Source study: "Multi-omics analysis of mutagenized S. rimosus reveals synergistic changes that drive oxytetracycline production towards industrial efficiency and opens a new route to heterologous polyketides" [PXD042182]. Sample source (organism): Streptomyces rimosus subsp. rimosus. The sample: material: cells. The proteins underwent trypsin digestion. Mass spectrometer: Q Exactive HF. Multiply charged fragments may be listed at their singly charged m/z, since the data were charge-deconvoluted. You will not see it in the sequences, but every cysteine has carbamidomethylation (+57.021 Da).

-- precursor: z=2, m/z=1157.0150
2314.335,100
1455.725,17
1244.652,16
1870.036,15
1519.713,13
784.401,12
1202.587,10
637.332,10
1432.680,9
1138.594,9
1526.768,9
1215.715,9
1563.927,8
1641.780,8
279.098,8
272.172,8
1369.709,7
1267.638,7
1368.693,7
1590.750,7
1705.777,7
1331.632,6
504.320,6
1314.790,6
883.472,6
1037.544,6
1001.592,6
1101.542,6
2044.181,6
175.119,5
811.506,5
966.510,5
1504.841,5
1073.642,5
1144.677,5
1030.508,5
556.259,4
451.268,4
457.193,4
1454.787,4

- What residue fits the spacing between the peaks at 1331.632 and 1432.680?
  Gap of 101.048 observed, consistent with residue mass 101.048 for threonine (T).

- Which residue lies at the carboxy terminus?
  That is arginine (R).

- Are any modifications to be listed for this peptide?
  Yes, this peptide has oxidation on M13.

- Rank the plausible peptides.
  YDLSEDASTETAM[+15.9949]VFGELYR, 0.99

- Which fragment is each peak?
  y1 = 175.119; b2 = 279.098; y3 = 451.268; y5 = 637.332; y6 = 784.401; y7 = 883.472; y8-CH4SO = 966.510; y8 = 1030.508; y9-CH4SO = 1037.544; y9 = 1101.542; y10-CH4SO = 1138.594; y10 = 1202.587; y11-CH4SO = 1267.638; y11 = 1331.632; y12 = 1432.680; y13 = 1519.713; y14 = 1590.750; y15-CH4SO = 1641.780; y15 = 1705.777

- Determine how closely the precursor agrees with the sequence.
  The calculated m/z is 1157.0150, so the error is 0.0 ppm.